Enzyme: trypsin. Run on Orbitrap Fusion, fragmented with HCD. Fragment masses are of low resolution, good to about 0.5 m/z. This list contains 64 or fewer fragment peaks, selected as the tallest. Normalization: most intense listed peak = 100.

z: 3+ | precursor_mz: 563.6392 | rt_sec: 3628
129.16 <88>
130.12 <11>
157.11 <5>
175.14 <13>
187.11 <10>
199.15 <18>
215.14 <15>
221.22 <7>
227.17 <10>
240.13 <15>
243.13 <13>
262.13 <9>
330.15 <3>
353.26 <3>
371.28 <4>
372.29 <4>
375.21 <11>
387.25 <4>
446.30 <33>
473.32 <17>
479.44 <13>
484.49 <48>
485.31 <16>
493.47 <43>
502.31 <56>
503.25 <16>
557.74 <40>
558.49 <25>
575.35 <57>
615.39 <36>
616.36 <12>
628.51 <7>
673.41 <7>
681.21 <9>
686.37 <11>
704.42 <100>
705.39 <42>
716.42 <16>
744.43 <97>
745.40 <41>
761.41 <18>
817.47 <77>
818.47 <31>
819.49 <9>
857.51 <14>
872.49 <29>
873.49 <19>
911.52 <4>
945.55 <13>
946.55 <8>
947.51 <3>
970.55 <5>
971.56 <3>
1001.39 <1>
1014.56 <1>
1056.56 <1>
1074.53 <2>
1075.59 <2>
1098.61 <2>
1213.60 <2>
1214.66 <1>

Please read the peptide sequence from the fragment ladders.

Precursor: m/z 563.6392; charge: 3+; neutral mass: 1687.896 Da.

The y-ion series, read from the C-terminus, with a start of 19.018 (water plus a proton):
y1 175.14: +156.12 = R
y2 262.13: +86.99 = S
y3 375.21: +113.08 = L/I
y4 446.30: +71.09 = A
y5 575.35: +129.05 = E
y6 704.42: +129.07 = E
y7 817.47: +113.05 = L/I
y8 945.55: +128.08 = K/Q
y9 1074.53: +128.98 = E
Difference between MH+ and the last y ion: 614.37 = a gap that this step does not resolve

b-ion ladder, read starting at the N-terminus, from a single proton (1.007):
b 387.25: +386.24 = a gap that this step does not resolve
b 502.31: +115.06 = D
b 615.39: +113.08 = L/I
b 744.43: +129.04 = E
b 872.49: +128.06 = K/Q

So far the sequence reads {386.24}DLE(K/Q)LEEALSR, with masses in place of the unread parts. L is written for L/I.

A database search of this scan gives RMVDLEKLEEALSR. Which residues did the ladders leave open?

386.24 Da is RMV, whose residues add up to 386.210.
Total: 1687.893 Da calculated, 1687.896 Da from the precursor.

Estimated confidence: 0.99
Fragment assignments: y6 at 704.42, b6 at 744.43, a1 at 129.16, y7 at 817.47, y5 at 575.35, b4 at 502.31, b8-H2O++ at 484.49, b8++ at 493.47, y6 isotope at 705.39, b6 isotope at 745.40, b5 at 615.39, y4 at 446.30, y7 isotope at 818.47, b7 at 872.49, b7 isotope at 873.49, y8++ at 473.32, a6 at 716.42, b4 isotope at 503.25, y1 at 175.14, y8 at 945.55, b5 isotope at 616.36, y6-H2O at 686.37, y3 at 375.21, y2 at 262.13, y8 isotope at 946.55, y1-H2O at 157.11, b3 at 387.25, y9 at 1074.53, y9 isotope at 1075.59